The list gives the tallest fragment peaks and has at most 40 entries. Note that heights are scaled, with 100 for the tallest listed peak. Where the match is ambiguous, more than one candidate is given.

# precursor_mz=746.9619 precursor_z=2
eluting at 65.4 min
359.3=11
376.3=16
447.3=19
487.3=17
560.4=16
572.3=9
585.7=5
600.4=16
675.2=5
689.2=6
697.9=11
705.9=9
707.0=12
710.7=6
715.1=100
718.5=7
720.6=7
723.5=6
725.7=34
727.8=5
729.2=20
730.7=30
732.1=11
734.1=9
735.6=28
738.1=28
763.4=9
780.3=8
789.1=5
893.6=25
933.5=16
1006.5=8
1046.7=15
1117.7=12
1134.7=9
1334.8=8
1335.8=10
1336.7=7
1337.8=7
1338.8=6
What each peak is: 376.3 y1; 447.3 y2; 560.4 y3; 730.7 y4; 893.6 y5; 1006.5 y6; 1134.7 y7; 359.3 b1; 487.3 b2; 600.4 b3; 763.4 b4; 933.5 b5; 1046.7 b6; 1117.7 b7; 572.3 a3; 738.1 parent-H2O^2
Potential peptides:
1. [TMT6plex]-EQIYK[Acetyl]LAK[TMT6plex] (0.99)
Modified residues: a TMT 6/10/11-plex tag on the N-terminus, acetylation on K5 and a TMT 6/10/11-plex tag on K8
Elemental formula: C64[13C]8H119N13[15N]2O18
Precursor error: +1.7 ppm
Explained intensity: 43%
Bond coverage: 7 of 7
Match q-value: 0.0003
Organism: Homo sapiens

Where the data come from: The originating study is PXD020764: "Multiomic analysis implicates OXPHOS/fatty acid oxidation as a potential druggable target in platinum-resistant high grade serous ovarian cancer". The material is from Homo sapiens. Recorded for this sample: material: cells; health: high grade serous ovarian cancer; extract: acetyl-lysine peptide enrichment (acetylome); multiplexed conditions: cell line pairs (platinum-sensitive and resistant), carboplatin 8 h, 24 h or vehicle, plus bridge channel. The protease here was trypsin. Mass spectrometer: Orbitrap Fusion. Fragmentation method: CID. Fragment m/z values are accurate only to about 0.5.